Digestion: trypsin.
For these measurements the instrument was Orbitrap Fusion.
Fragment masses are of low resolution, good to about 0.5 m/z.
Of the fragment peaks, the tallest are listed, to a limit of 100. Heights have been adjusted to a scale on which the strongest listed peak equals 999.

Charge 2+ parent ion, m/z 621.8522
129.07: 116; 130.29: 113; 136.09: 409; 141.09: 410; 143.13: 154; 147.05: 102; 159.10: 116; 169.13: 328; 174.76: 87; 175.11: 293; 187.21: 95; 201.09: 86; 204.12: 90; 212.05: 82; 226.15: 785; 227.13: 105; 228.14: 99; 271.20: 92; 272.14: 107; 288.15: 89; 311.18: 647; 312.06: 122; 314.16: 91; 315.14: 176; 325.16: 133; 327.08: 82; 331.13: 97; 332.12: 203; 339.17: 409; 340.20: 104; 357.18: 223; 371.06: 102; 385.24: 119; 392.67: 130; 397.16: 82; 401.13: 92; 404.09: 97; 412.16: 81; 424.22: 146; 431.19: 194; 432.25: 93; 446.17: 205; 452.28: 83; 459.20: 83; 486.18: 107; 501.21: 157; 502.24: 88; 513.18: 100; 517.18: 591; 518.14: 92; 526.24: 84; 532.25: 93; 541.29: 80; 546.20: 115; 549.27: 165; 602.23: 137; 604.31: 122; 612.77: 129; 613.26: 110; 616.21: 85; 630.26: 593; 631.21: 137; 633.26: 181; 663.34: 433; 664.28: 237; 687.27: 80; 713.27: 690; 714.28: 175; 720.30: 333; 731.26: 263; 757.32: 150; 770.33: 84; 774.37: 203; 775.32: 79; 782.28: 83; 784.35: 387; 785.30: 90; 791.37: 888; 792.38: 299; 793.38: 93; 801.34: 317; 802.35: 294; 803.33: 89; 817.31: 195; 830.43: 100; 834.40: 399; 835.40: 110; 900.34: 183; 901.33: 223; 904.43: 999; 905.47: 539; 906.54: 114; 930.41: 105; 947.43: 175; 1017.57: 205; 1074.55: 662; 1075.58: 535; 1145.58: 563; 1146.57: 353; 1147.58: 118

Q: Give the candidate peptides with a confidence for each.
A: PAGIIQNFNLR
Conf.: almost certain, 99%

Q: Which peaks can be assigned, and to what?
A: 141.09 (a2) | 169.13 (b2) | 175.11 (y1) | 226.15 (b3) | 288.15 (y2) | 311.18 (a4) | 332.12 (y5²⁺) | 339.17 (b4) | 385.24 (y3-NH3) | 452.28 (b5) | 532.25 (y4-NH3) | 549.27 (y4) | 612.77 (p-H2O²⁺) | 663.34 (y5) | 664.28 (y5 13C) | 774.37 (y6-NH3) | 775.32 (y6-NH3 13C) | 791.37 (y6) | 792.38 (y6 13C) | 904.43 (y7) | 905.47 (y7 13C) | 1017.57 (y8) | 1074.55 (y9) | 1075.58 (y9 13C) | 1145.58 (y10) | 1146.57 (y10 13C)

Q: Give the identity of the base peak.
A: The signal at m/z 904.43 corresponds to y7, namely the last 7 residues (IQNFNLR), charge 1+.

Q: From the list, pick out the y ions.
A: y1, y2, y4, y5, y6, y7, y8, y9 and y10.